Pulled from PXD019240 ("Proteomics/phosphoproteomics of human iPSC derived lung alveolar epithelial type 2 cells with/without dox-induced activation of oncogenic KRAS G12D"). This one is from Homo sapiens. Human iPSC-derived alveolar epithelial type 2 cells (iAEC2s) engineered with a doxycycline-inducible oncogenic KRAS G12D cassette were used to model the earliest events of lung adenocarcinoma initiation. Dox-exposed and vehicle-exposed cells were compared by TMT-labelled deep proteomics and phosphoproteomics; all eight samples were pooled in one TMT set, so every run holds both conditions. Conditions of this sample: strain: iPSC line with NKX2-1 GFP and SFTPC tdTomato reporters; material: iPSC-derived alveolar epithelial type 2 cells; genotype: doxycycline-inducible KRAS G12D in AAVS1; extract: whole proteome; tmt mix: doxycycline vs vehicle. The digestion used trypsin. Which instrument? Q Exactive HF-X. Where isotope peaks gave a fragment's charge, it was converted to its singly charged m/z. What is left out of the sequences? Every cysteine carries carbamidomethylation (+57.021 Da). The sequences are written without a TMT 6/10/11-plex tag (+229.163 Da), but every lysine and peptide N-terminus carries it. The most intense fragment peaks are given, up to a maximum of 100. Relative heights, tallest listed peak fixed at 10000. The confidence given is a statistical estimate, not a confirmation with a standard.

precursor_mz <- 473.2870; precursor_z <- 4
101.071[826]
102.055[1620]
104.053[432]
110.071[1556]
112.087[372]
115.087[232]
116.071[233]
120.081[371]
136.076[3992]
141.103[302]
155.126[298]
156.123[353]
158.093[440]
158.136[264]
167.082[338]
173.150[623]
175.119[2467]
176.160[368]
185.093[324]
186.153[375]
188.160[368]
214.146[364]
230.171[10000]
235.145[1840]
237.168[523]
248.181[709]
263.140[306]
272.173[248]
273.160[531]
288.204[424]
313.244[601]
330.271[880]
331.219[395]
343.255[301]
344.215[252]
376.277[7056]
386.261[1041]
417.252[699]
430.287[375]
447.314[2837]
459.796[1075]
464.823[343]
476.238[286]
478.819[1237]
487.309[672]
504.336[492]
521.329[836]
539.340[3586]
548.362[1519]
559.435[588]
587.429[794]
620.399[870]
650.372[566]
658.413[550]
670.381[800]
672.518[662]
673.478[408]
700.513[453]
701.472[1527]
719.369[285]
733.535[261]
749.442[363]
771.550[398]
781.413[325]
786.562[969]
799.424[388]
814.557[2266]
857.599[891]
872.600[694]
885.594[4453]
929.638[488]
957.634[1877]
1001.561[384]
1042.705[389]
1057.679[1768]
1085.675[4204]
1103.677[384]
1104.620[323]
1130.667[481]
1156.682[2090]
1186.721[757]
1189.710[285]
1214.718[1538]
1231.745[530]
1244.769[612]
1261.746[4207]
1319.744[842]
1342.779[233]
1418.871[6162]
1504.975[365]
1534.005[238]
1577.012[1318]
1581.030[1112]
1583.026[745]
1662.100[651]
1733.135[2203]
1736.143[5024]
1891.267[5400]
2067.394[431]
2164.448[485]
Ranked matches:
1. NKIAAEEQTAK [firm]
Calculated monoisotopic mass: 1889.1191 Da
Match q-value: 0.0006
Taxon: Homo sapiens
Assignments: {"101.071": "immonium Q", "102.055": "immonium E", "230.171": "intact tag", "344.215": "b1", "376.277": "y1", "430.287": "y2-NH3", "447.314": "y2", "478.819": "b5^2", "548.362": "y3", "658.413": "y4-H2O", "673.478": "a2", "701.472": "b2", "786.562": "a3", "814.557": "b3", "857.599": "a4", "885.594": "b4", "1057.679": "a6", "1085.675": "b6", "1186.721": "a7", "1214.718": "b7", "1342.779": "b8"}